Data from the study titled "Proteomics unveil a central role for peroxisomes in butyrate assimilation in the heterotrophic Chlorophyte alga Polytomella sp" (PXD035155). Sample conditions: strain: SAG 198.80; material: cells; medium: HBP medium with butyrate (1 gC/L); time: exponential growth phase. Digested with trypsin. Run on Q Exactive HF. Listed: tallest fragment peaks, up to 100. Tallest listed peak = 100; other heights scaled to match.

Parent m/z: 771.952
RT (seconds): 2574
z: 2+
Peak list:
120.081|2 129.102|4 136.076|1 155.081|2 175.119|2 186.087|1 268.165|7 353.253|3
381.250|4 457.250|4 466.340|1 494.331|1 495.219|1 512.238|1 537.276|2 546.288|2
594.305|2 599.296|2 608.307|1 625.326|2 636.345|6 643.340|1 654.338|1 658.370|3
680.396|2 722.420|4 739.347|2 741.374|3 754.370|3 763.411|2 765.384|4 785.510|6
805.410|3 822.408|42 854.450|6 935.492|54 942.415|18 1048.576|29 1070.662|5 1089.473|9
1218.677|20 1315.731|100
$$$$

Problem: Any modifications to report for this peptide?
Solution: No, there is none to report.

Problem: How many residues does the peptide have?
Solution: 15 residues long.

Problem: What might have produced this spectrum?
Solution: VKPGLILGEVFGSAR (99%)

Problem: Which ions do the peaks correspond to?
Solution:
1315.731: y13
935.492: y9
822.408: y8
1048.576: y10
1218.677: y12
268.165: int(PGL)
636.345: y6
765.384: y7
381.250: b8-17^2
722.420: y14^2
658.370: y13^2
537.276: y5
120.081: imm F
175.119: y1
155.081: int(PG)
494.331: int(PGLIL)